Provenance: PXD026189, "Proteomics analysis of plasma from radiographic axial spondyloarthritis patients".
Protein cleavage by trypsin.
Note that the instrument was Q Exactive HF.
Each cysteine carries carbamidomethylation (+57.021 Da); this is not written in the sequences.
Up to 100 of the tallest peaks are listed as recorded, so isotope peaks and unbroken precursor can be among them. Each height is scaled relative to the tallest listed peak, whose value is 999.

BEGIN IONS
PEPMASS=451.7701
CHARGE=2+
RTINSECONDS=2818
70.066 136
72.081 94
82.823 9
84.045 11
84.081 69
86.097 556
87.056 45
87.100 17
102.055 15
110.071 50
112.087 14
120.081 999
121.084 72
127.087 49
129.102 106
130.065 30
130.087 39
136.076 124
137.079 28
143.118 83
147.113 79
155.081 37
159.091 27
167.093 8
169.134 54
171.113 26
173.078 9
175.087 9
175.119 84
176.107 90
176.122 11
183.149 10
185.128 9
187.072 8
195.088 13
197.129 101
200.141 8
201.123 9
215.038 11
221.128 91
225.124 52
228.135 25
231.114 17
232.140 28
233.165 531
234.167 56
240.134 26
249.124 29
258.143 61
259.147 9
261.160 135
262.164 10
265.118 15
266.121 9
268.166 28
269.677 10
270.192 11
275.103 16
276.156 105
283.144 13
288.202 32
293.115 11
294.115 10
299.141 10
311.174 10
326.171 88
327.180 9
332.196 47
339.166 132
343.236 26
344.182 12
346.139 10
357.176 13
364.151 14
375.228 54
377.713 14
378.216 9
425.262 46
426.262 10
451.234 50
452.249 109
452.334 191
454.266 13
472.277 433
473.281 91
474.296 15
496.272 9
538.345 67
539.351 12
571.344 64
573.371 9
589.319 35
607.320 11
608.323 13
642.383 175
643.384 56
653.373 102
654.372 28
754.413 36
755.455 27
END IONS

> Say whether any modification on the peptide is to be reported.
None.

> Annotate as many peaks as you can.
120.081 is immonium F, 86.097 is immonium L/I, 233.165 is a2, 472.277 is y4, 642.383 is y6, 70.066 is immonium P, 261.160 is b2, 129.102 is y1-18, 276.156 is y2, 197.129 is VP internal, 72.081 is immonium V, 473.281 is y4+i, 326.171 is PVE internal, 143.118 is AV-28 internal, 147.113 is y1, 121.084 is immonium F+i, 84.081 is immonium K-17, 571.344 is y5, 258.143 is y2-18, 643.384 is y6+i, 234.167 is a2+i, 169.134 is VP-28 internal, 375.228 is y3, 332.196 is b3, 130.087 is y1-17, 268.166 is AVP internal, 171.113 is AV internal, 87.100 is immonium L/I+i, 102.055 is immonium E, 454.266 is y4-18, 84.045 is immonium E-18, 262.164 is b2+i, 185.128 is LA internal, 259.147 is y2-18+i

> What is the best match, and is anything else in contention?
FLAVPVEK (prob. 0.99)

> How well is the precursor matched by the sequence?
The m/z calculates to 451.7709, so the error is -1.8 ppm.